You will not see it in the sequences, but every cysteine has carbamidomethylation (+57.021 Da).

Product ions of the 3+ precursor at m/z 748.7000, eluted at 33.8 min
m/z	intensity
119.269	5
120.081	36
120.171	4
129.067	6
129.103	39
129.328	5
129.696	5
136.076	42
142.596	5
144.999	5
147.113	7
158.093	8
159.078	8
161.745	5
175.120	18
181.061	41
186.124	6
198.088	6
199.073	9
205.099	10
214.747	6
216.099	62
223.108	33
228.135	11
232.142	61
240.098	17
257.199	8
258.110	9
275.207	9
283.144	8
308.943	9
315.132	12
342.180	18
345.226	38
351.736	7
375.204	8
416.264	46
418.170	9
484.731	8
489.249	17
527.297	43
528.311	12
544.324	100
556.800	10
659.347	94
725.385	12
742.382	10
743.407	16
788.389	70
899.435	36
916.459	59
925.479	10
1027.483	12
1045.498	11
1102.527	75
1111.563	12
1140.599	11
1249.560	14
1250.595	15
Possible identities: {"DFKVRVSYFGEQEDQALGR": "90%"}
PTMs: none | Mass error: -8.4 ppm | Matched intensity: 62% | Cleavages seen: 10 of 18 | Protein match: Protein-arginine deiminase type-1 (PADI1, Q9ULC6) | Order not fixed by the main ion series: D1-F9
Peak identities:
119.269	5	unknown
120.081	36	imm. F
120.171	4	unknown
129.067	6	unknown
129.103	39	unknown
129.328	5	unknown
129.696	5	unknown
136.076	42	imm. Y
142.596	5	unknown
144.999	5	unknown
147.113	7	unknown
158.093	8	y1-NH3
159.078	8	unknown
161.745	5	unknown
175.120	18	y1
181.061	41	unknown
186.124	6	unknown
198.088	6	unknown
199.073	9	unknown
205.099	10	internal FG
214.747	6	unknown
216.099	62	unknown
223.108	33	unknown
228.135	11	unknown
232.142	61	y2
240.098	17	internal EQ-H2O
257.199	8	unknown
258.110	9	internal EQ
275.207	9	unknown
283.144	8	unknown
308.943	9	unknown
315.132	12	internal GEQ
342.180	18	unknown
345.226	38	y3
351.736	7	unknown
375.204	8	unknown
416.264	46	y4
418.170	9	unknown
484.731	8	unknown
489.249	17	unknown
527.297	43	y5-NH3
528.311	12	unknown
544.324	100	y5
556.800	10	unknown
659.347	94	y6
725.385	12	unknown
742.382	10	unknown
743.407	16	unknown
788.389	70	y7
899.435	36	y8-NH3
916.459	59	y8
925.479	10	unknown
1027.483	12	y9-H2O
1045.498	11	y9
1102.527	75	y10
1111.563	12	unknown
1140.599	11	unknown
1249.560	14	unknown
1250.595	15	unknown

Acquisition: Sample from Homo sapiens. The peptides result from digestion with trypsin. Frag. method: HCD.